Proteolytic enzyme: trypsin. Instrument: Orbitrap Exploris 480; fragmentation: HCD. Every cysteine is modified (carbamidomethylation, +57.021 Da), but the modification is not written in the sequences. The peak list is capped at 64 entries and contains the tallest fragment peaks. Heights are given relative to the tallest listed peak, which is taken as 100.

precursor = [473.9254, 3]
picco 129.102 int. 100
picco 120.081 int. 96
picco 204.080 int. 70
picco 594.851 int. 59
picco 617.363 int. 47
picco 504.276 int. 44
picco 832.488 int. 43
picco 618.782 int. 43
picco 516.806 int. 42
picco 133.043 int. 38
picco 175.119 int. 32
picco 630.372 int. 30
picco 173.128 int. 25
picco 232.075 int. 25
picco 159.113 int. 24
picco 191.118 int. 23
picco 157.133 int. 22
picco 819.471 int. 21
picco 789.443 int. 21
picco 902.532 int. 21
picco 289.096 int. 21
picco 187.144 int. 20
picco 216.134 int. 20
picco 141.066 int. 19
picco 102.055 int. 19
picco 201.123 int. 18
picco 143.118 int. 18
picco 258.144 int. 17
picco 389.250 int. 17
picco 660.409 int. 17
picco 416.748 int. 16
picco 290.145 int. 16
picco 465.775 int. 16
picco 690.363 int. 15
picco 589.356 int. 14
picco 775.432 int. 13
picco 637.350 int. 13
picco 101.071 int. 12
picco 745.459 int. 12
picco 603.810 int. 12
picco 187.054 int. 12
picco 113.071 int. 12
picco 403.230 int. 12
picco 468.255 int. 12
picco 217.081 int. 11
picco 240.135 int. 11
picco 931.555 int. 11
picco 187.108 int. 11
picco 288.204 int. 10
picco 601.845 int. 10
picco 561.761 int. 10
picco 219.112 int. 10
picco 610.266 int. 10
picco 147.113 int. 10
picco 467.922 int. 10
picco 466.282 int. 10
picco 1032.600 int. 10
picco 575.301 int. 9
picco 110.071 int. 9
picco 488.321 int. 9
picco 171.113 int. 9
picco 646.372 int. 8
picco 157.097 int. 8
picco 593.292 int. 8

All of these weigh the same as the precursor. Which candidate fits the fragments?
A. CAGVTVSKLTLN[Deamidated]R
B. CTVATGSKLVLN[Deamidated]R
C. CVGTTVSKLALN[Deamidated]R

A, sequence CAGVTVSKLTLN[Deamidated]R. Match counts for b and y ions: 16 for A, 4 for B and 4 for C.

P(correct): 0.99
Fragment ions: 175.119 -> y1, 290.145 -> y2, 403.230 -> y3, 504.276 -> y4, 617.363 -> y5, 745.459 -> y6, 832.488 -> y7, 416.748 -> y7++, 931.555 -> y8, 466.282 -> y8++, 1032.600 -> y9, 516.806 -> y9++, 594.851 -> y11++, 630.372 -> y12++, 232.075 -> b2, 289.096 -> b3, 133.043 -> a1, 204.080 -> a2, 467.922 -> prec-H2O+++, 129.102 -> int(GV-CO), 157.097 -> int(GV), 159.113 -> int(VS-CO), 173.128 -> int(VT-CO), 187.108 -> int(VS), 201.123 -> int(VT), 216.134 -> int(SK), 240.135 -> int(GVT-H2O), 258.144 -> int(GVT), 468.255 -> prec-H2O+++ isotope